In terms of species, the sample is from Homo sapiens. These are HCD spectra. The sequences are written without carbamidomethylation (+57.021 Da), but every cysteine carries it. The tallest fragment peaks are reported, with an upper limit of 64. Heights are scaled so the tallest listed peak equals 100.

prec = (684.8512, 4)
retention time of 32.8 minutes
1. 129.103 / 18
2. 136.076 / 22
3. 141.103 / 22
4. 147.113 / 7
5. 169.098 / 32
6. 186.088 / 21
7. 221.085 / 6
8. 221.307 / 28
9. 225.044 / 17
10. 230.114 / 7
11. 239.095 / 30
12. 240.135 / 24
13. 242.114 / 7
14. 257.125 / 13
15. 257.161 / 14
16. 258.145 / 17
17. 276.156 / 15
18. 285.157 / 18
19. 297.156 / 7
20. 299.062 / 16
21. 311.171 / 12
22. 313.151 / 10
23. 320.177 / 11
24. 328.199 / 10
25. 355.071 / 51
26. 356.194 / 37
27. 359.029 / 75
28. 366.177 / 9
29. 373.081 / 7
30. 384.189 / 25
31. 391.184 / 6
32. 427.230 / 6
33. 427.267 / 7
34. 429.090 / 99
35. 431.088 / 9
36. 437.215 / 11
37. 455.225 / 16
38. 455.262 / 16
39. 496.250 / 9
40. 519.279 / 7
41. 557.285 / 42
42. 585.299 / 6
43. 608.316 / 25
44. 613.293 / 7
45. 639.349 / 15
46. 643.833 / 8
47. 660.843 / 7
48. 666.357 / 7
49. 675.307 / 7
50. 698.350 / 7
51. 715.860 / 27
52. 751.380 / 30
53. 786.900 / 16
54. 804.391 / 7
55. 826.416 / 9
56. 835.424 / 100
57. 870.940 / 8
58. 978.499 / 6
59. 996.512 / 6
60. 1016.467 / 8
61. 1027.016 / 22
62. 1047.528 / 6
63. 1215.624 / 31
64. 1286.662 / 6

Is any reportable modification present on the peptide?
No, there is none to report.

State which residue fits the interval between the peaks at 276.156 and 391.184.
They sit 115.028 apart, and that matches aspartate (D) (residue mass 115.027).

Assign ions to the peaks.
y1 +K 147.11, y2 +E 276.16, y3 +D 391.18, y4 +K 519.28, y9 1047.53, y11 +PA 1215.62, y11^2+ 608.32, y12 +A 1286.66, y12^2+ 643.83, y14^2+ +GS 715.86, y15^2+ +A 751.38, y16^2+ +A 786.90, y17^2+ +P 835.42, y17^3+ 557.29, y18^2+ +A 870.94, y22^2+ 1027.02, b3 +GGA 186.09, b4 +V 285.16, b5 +A 356.19, b6 +V 455.26, b13 996.51, y1-H2O 129.10, y2-H2O 258.15, y17-H2O^2+ 826.42, b9-H2O 666.36, a4 257.16, a5 328.20, a6 427.27, int AP-CO 141.10, int AP 169.10, int SAA 230.11, int AAP 240.14, int PGS 242.11, int AAPG 297.16, int AAPA 311.17, int APGS 313.15, int PGSAA 384.19, int PAAGSA 455.23

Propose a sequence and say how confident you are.
GGAVAVSAAPGSAAPAAGSAPAAAEEKKDEK 99%

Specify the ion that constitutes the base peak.
m/z 835.424 = y17^2+; the last 17 residues (PAAGSAPAAAEEKKDEK), charge 2+.

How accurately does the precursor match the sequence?
Calculation gives m/z 684.8504, hence an error of +1.1 ppm.